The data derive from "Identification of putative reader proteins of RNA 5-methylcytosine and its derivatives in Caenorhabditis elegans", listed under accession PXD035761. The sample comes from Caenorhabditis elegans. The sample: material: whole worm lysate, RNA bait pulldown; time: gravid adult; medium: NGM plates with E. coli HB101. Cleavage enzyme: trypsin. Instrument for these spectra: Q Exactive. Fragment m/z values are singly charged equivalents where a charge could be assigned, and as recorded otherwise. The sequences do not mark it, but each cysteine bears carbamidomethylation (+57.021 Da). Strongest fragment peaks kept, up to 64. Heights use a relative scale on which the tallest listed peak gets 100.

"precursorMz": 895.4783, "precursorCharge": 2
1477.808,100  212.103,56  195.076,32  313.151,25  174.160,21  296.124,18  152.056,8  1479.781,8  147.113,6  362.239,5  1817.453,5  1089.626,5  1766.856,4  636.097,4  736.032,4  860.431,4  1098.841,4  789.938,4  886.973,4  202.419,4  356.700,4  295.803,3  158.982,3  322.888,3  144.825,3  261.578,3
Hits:
* NPTPGAYTWILVDSKK [very likely, 90%]
Molecular formula: C83H128N20O24
Calculated monoisotopic mass: 1788.9410 Da
Cleavages seen: 5 of 15
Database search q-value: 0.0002
Source protein: Candidate secreted effector protein (y62h9a.3, Q9XWT5)
Protein's organism: Caenorhabditis elegans
Explained peaks:
m/z 147.113: y_1
m/z 195.076: b_2-17
m/z 212.103: b_2
m/z 296.124: b_3-17
m/z 313.151: b_3
m/z 362.239: y_3
m/z 789.938: y_14(2+)
m/z 886.973: precursor-17(2+)
m/z 1089.626: y_9
m/z 1477.808: y_13